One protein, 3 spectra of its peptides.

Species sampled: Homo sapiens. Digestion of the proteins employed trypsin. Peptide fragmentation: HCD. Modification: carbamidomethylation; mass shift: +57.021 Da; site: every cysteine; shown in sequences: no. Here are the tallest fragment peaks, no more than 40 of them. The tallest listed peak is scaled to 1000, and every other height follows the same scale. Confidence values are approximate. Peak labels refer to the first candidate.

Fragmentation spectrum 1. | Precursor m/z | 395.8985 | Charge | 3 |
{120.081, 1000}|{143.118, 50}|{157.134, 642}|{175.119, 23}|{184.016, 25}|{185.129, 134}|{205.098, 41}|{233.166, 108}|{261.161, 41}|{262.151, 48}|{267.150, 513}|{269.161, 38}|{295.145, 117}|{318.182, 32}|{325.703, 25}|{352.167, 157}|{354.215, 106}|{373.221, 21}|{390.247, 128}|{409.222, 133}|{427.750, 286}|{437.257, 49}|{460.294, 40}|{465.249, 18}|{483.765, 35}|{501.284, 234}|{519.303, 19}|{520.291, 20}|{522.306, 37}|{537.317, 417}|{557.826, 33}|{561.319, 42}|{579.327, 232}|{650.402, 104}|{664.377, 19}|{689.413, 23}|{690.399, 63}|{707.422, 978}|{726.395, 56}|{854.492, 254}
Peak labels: 120.08 F immonium, 157.13 a2+, 185.13 b2+, 205.10 internal FG, 233.17 internal LF-CO, 261.16 internal LF, 267.15 internal FF-CO, 269.16 y4++, 295.15 internal FF, 318.18 internal FGL, 325.70 y5++, 352.17 internal FFG, 354.22 y6++, 373.22 y3-NH3+, 390.25 y3+, 427.75 y7++, 465.25 internal LFFG, 501.28 y8++, 519.30 y4-H2O+, 520.29 b9++, 537.32 y4+, 557.83 y9++, 650.40 y5+, 689.41 y6-H2O+, 690.40 y6-NH3+, 707.42 y6+, 854.49 y7+
Candidate sequences:
1. ALFFGLFSRK (prob. 0.99)

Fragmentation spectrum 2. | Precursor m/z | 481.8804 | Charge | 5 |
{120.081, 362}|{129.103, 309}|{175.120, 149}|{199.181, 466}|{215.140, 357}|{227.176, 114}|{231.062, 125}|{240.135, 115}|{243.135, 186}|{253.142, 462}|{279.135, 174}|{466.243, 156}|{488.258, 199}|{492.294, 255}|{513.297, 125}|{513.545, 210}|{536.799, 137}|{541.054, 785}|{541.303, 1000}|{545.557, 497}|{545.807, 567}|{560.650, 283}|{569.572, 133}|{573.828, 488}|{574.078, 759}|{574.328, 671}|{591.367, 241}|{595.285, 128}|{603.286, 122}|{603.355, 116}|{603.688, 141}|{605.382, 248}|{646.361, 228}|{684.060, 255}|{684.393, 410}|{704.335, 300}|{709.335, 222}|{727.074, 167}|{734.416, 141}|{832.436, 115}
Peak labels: 175.12 y1+, 199.18 a2+, 227.18 b2+, 488.26 y4+, 560.65 y14+++, 603.29 y5+, 603.36 y15+++, 603.69 y15+++ isotope, 646.36 y16+++, 684.06 y17+++, 684.39 y17+++ isotope, 704.34 y6+, 727.07 y18+++, 832.44 y7+
Candidate sequences:
1. LLELEKHIRVTIQKTDNQAR (prob. 0.99)

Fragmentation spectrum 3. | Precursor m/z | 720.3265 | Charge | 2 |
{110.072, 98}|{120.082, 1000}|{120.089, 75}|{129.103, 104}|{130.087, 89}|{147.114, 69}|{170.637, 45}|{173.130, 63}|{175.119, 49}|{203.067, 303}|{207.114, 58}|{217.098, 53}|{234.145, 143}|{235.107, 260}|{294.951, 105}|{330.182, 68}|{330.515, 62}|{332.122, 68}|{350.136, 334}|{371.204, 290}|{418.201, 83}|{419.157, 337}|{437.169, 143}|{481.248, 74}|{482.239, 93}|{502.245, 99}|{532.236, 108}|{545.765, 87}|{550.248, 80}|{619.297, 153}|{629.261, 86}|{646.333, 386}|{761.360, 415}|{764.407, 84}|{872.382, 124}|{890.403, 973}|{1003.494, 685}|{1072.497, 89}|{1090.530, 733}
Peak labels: 110.07 H immonium, 120.08 F immonium, 129.10 y1-H2O+, 130.09 y1-NH3+, 147.11 y1+, 203.07 b2+, 207.11 internal FS-CO, 217.10 internal FS-H2O, 234.15 y2+, 235.11 internal FS, 332.12 b3-H2O+, 350.14 b3+, 371.20 y3+, 419.16 b4-H2O+, 437.17 b4+, 481.25 y4-H2O+, 482.24 y4-NH3+, 502.25 y8++, 532.24 b5-H2O+, 545.77 y9++, 550.25 b5+, 619.30 y10++, 646.33 y5+, 761.36 y6+, 872.38 y7-H2O+, 890.40 y7+, 1003.49 y8+, 1072.50 y9-H2O+, 1090.53 y9+
Candidate sequences:
1. SN[Deamidated]FSLEDFQHSK (prob. 0.99)

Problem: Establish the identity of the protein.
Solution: 3-keto-steroid reductase/17-beta-hydroxysteroid dehydrogenase 7 (HSD17B7, P56937).

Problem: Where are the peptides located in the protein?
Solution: ALFFGLFSRK (103-112), SNFSLEDFQHSK (177-188), LLELEKHIRVTIQKTDNQAR (316-335).

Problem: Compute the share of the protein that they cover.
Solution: covered=42; length=341 residues; coverage=12%